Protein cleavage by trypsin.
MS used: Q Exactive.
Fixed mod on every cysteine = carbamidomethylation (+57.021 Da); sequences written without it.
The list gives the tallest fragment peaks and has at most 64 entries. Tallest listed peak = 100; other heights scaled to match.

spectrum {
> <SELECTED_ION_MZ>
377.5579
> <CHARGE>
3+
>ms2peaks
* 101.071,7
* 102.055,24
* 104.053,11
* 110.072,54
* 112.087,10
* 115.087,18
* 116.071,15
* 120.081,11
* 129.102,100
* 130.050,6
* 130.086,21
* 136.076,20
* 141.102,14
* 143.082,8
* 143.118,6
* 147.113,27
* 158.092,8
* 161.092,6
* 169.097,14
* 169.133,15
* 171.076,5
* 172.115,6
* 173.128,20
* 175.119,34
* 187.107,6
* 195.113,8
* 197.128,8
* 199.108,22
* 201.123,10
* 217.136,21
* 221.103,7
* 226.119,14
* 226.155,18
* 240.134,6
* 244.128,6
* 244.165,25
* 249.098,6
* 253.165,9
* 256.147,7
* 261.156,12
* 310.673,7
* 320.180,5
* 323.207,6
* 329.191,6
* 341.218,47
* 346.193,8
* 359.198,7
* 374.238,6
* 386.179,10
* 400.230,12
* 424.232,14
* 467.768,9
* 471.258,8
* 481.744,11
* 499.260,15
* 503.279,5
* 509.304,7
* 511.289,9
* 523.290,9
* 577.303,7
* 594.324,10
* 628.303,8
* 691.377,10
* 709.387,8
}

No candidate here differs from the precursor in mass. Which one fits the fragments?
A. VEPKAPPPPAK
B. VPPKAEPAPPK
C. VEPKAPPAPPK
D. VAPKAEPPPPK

B

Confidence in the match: 99%
Assigned peaks: immonium E at 102.055, y1-H2O at 129.102, y1-NH3 at 130.086, y1 at 147.113, a2 at 169.133, b2 at 197.128, y2-H2O at 226.155, y2 at 244.165, y6-H2O++ at 310.673, y3-H2O at 323.207, y3 at 341.218, y7-H2O++ at 346.193, y9++ at 467.768, y5 at 509.304, internal-PPKAE at 523.290, internal-PKAEPA at 594.324, y7-H2O at 691.377, y7 at 709.387